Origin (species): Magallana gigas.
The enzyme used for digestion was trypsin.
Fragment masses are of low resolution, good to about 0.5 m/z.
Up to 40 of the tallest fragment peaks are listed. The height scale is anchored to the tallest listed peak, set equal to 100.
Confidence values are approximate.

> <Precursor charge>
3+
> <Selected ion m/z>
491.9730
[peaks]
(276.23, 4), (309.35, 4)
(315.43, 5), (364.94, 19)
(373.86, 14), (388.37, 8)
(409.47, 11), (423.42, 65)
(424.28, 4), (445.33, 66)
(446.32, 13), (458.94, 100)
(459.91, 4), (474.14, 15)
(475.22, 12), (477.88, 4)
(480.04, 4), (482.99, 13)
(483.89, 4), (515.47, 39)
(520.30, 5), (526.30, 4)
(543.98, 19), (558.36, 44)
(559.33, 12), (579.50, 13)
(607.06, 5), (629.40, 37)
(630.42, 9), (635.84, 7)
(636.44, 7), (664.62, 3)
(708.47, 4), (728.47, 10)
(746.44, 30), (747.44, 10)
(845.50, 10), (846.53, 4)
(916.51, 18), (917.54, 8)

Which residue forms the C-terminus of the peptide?
Lysine, symbol K.

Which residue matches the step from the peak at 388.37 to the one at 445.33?
The gap equals 56.96 and corresponds to glycine (G), which has a residue mass of 57.02.

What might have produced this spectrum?
1. PVILPPEVAIGALGK | confident

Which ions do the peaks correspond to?
y(7)^2 at 315.43; y(8)^2 or b(7)-H2O^2 at 364.94; b(7)^2 at 373.86; y(4) at 388.37; b(8)^2 at 423.42; y(5) at 445.33; y(5) isotope at 446.32; b(9)^2 at 458.94; y(10)^2 at 477.88; b(10)^2 at 515.47; b(5) at 520.30; y(11)^2 at 526.30; b(11)^2 at 543.98; y(6) at 558.36; y(6) isotope at 559.33; b(12)^2 at 579.50; y(7) at 629.40; y(7) isotope at 630.42; b(13)^2 at 635.84; b(14)^2 at 664.62; y(8) at 728.47; b(7) at 746.44; b(7) isotope at 747.44; b(8) at 845.50; b(8) isotope at 846.53; b(9) at 916.51; b(9) isotope at 917.54

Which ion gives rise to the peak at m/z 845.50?
m/z 845.50 corresponds to b(8), i.e. the first 8 residues (PVILPPEV), charge 1+.

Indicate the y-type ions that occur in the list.
y4, y5, y6, y7, y8, y10 and y11.

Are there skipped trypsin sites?
Missed sites: 0.